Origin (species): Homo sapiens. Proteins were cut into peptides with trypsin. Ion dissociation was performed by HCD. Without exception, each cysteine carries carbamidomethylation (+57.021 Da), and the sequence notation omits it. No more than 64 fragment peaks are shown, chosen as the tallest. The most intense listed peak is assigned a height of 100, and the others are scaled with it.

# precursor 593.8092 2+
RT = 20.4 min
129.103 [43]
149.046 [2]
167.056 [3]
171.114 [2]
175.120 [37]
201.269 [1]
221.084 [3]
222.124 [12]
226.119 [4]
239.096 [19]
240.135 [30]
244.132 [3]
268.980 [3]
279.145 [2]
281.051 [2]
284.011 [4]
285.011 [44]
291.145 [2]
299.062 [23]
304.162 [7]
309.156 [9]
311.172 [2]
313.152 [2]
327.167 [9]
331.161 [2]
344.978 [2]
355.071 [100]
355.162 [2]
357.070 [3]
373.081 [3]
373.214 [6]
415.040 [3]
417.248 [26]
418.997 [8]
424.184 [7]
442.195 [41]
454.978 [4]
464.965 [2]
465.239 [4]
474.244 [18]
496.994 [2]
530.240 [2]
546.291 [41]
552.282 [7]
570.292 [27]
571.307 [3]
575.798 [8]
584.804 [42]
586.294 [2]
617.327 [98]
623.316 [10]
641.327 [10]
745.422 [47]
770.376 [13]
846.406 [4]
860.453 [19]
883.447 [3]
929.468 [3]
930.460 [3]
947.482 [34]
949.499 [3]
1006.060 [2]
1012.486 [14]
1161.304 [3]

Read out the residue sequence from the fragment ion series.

A precursor at m/z 593.8092 with charge 2+ means a neutral mass of 1185.604 Da.

y series, reading in from the C-terminus, initial value water plus a proton (19.018):
y1 175.120: +156.102 = R
y2 304.162: +129.042 = E
y3 417.248: +113.086 = L/I
y4 546.291: +129.043 = E
y5 617.327: +71.036 = A
y6 745.422: +128.095 = K
y7 860.453: +115.031 = D
y8 947.482: +87.029 = S
Last y -> MH+ (whole peptide): 239.13 = a gap (residues unknown)

b ions: N-terminus first, starting mass one proton (1.007):
b ion 240.135: +239.128 = a gap (residues unknown)
b ion 327.167: +87.032 = S
b ion 442.195: +115.028 = D
b ion 570.292: +128.097 = K
b ion 641.327: +71.035 = A
b ion 770.376: +129.049 = E
b ion 883.447: +113.071 = L/I
Mass difference, last b ion to MH+ minus H2O: 285.15 = a gap that fits E + R, or V + W (order open)

Reading, N- to C-terminus: [gap 239.128]SDKAELER (unresolved stretches are given as masses). Leu and Ile weigh the same, so both are written L.

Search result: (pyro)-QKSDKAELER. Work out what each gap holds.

239.128 Da is (pyro)-QK, whose residues add up to 239.127.
Its calculated mass is 1185.599 Da, and the precursor gives 1185.604.

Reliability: 99%
Labelled peaks: y1 (175.120); y2 (304.162); y3 (417.248); y4 (546.291); y5 (617.327); y6 (745.422); y6 2+ (373.214); y7 (860.453); y8 (947.482); y8 2+ (474.244); b2 (240.135); b3 (327.167); b4 (442.195); b5 (570.292); b6 (641.327); b7 (770.376); b8 (883.447); y8-H2O (929.468); y8-NH3 (930.460); y8-H2O 2+ (465.239); b2-H2O (222.124); b3-H2O (309.156); b4-H2O (424.184); b5-H2O (552.282); b6-H2O (623.316); p-H2O 2+ (584.804); internal DK (244.132); internal KSD-H2O (313.152); internal KSD (331.161)